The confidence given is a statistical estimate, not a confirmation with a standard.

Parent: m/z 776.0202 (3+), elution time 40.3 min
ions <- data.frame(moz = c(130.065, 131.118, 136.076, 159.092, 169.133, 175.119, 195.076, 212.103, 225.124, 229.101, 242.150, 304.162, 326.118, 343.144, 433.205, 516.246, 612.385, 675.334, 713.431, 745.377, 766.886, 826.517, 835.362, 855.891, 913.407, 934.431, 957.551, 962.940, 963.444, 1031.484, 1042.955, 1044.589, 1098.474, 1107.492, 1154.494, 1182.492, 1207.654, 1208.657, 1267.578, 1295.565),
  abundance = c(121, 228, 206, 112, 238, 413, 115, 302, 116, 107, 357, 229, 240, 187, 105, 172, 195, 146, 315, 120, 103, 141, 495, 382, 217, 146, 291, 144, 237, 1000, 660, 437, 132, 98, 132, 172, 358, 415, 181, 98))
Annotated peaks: Imm-W = 159.092, y1 = 175.119, b2-17 = 225.124, b2 = 242.150, y2 = 304.162, y3 = 433.205, y8^2 = 516.246, y5 = 675.334, y6 = 835.362, y14^2 = 855.891, y15^2 = 913.407, y7 = 934.431, y16^2 = 962.940, y16^2 M+1 = 963.444, y8 = 1031.484, y17^2 = 1042.955, y18-17^2 = 1098.474, a10 = 1154.494, b10 = 1182.492, a11 = 1267.578, b11 = 1295.565
Top hit: IQC[+57.0215]VDGEWTALPVC[+57.0215]IEEER with a sodium ion in place of a proton (+21.982 Da); the site is not settled (90%)

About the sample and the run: The sample was digested using trypsin. Instrument of acquisition: Q Exactive.